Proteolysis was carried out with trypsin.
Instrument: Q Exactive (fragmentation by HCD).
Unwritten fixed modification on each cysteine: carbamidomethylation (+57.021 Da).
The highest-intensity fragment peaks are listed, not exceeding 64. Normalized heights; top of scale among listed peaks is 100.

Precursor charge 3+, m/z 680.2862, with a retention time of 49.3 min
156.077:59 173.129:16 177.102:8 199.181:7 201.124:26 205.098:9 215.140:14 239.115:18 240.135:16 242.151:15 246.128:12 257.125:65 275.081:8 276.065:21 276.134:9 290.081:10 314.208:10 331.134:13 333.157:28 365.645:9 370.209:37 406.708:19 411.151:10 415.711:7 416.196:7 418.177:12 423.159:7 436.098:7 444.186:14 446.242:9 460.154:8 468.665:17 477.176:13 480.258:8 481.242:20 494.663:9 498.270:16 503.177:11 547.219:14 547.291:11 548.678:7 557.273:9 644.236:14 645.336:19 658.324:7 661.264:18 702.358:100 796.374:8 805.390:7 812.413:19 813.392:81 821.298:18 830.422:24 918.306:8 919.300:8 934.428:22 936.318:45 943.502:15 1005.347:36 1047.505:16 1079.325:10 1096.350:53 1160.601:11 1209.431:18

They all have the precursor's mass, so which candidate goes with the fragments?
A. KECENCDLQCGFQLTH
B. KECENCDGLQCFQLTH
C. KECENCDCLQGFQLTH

Answer: C (KECENCDCLQGFQLTH). In terms of matched b and y ions, the counts are 14 for A, 13 for B and 20 for C.

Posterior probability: 99%
Fragment ions:
| m/z | ion |
|---|---|
| 156.077 | y1+ |
| 177.102 | int GF-CO |
| 205.098 | int GF |
| 215.140 | int LT |
| 239.115 | y2-H2O+ |
| 240.135 | b2-H2O+ |
| 242.151 | int LQ |
| 257.125 | y2+ |
| 275.081 | int NC |
| 276.065 | int CD |
| 276.134 | int FQ |
| 290.081 | int EC |
| 331.134 | b5++ |
| 333.157 | int QGF |
| 370.209 | y3+ |
| 406.708 | y7-H2O++ |
| 411.151 | b6++ |
| 415.711 | y7++ |
| 418.177 | b3+ |
| 436.098 | int CDC |
| 446.242 | int LQGF |
| 460.154 | b7-NH3++ |
| 468.665 | b7++ |
| 480.258 | y4-H2O+ |
| 481.242 | y4-NH3+ |
| 498.270 | y4+ |
| 547.219 | b4+ |
| 548.678 | b8++ |
| 644.236 | b5-NH3+ |
| 645.336 | y5+ |
| 661.264 | b5+ |
| 702.358 | y6+ |
| 812.413 | y7-H2O+ |
| 813.392 | y7-NH3+ |
| 821.298 | b6+ |
| 830.422 | y7+ |
| 918.306 | b7-H2O+ |
| 919.300 | b7-NH3+ |
| 936.318 | b7+ |
| 943.502 | y8+ |
| 1079.325 | b8-NH3+ |
| 1096.350 | b8+ |
| 1209.431 | b9+ |